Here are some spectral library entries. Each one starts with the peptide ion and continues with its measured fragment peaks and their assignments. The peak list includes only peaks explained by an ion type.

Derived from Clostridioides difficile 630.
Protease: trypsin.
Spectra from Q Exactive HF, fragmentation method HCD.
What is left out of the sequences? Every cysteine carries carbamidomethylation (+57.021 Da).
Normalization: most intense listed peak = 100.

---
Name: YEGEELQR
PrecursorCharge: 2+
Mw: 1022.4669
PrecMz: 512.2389
ions:
  - [102.055, 6, "immonium E"]
  - [136.076, 100, "immonium Y"]
  - [158.092, 3, "y1-17"]
  - [175.119, 13, "y1"]
  - [241.082, 3, "internal EE-18"]
  - [259.093, 3, "internal EE"]
  - [265.118, 38, "a2"]
  - [286.152, 3, "y2-17"]
  - [293.113, 8, "b2"]
  - [303.179, 4, "y2"]
  - [316.117, 1, "internal EGE"]
  - [399.236, 1, "y3-17"]
  - [416.262, 6, "y3"]
  - [545.305, 9, "y4"]
  - [674.346, 3, "y5"]
  - [714.345, 1, "y6-17"]
  - [731.369, 65, "y6"]
  - [842.403, 7, "y7-18"]
  - [860.409, 23, "y7"]
ID confidence: 99%

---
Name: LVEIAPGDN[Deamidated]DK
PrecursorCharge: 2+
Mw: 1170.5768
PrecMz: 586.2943
ions:
  - [102.056, 2, "immonium E"]
  - [129.103, 21, "y1-18"]
  - [130.086, 7, "y1-17"]
  - [147.113, 11, "y1"]
  - [185.128, 3, "internal IA"]
  - [185.165, 100, "a2"]
  - [201.124, 6, "internal VE-28"]
  - [213.160, 42, "b2"]
  - [215.139, 15, "internal EI-28"]
  - [229.119, 9, "internal VE"]
  - [243.135, 4, "internal EI"]
  - [262.140, 24, "y2"]
  - [270.109, 9, "internal PGD"]
  - [314.172, 3, "internal EIA"]
  - [323.637, 13, "y6^2"]
  - [341.148, 2, "internal APGD"]
  - [342.203, 27, "b3"]
  - [359.156, 7, "y7^2"]
  - [377.167, 23, "y3"]
  - [385.135, 39, "internal PGDN[Deamidated]"]
  - [455.289, 2, "b4"]
  - [492.194, 8, "y4"]
  - [500.161, 22, "internal PGDN[Deamidated]D"]
  - [549.216, 10, "y5"]
  - [628.258, 16, "y6-18"]
  - [646.268, 87, "y6"]
  - [699.296, 3, "y7-18"]
  - [717.307, 34, "y7"]
  - [830.394, 8, "y8"]
  - [941.422, 7, "y9-18"]
  - [959.432, 15, "y9"]
ID confidence: 99%